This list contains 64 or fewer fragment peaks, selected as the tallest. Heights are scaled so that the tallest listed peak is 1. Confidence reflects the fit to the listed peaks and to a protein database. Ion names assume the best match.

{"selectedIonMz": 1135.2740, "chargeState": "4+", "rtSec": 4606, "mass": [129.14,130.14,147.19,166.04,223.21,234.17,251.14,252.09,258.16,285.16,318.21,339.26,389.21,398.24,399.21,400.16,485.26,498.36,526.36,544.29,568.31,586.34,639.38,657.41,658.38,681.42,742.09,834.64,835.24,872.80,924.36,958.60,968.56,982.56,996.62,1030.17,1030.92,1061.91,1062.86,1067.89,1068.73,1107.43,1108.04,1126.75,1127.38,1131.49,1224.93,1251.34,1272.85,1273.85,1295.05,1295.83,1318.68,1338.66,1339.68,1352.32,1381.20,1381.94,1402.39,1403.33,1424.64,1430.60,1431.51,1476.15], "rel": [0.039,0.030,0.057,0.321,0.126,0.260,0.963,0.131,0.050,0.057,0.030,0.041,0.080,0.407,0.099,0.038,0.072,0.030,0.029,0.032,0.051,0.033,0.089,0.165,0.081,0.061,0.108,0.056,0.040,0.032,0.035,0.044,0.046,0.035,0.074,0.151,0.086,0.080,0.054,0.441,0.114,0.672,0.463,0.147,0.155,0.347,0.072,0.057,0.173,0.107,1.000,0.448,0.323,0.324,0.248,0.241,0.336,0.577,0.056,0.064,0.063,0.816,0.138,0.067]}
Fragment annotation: y(1) (147.19), y(3) (389.21), y(5) (681.42), y(8) (968.56), y(12) (1338.66), y(19)³⁺ (742.09), y(21)²⁺ (1251.34), y(22)³⁺ (872.80), y(24)²⁺ (1430.60), y(33)³⁺ (1295.05), y(34)³⁺ (1318.68), y(35)³⁺ (1352.32), y(36)³⁺ (1381.20), b(2) (251.14), b(3) (398.24), b(4) (485.26), b(5) (586.34), b(6) (657.41), b(9)²⁺ (498.36), b(27)³⁺ (1067.89), y(1)-H2O (129.14), y(2)-H2O (258.16), b(5)-H2O (568.31), b(6)-H2O (639.38), a(2) (223.21), b(4)-H2O²⁺ or b(2)-NH3 (234.17), b(3) 13C (399.21), b(6) 13C (658.38), y(12) 13C (1339.68)
Best hit: IHFSTAPIQVFSTYSNEDYDRRNEDVDPMAASAEYELEK
Confidence in the match: 99%
Modified residues: none
Chemical formula: C198H293N51O70S
Calculated mass: 4537.0656 Da
Precursor error: +0.3 ppm
Backbone bonds with an ion: 15 of 38
Species: Mus musculus
Precursor neutral mass: 4537.067 Da
Stretches of unproven order: I1-H2, P7-Q9, V10-S15, N16-E17, Y19-D20, R21-D27, P28-A31, S32-E34, Y35-E36, L37-E38

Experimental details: The sample is from Mus musculus. Recorded for this sample: strain: TX1072 female embryonic stem cell line or derived clone; material: embryonic stem cell nuclear extract; extract: anti-FLAG immunoprecipitation, on-bead digest. The proteins were cleaved with trypsin. Setup: Orbitrap Fusion, HCD. Fragments were measured at unit resolution, so match them within 0.5 m/z.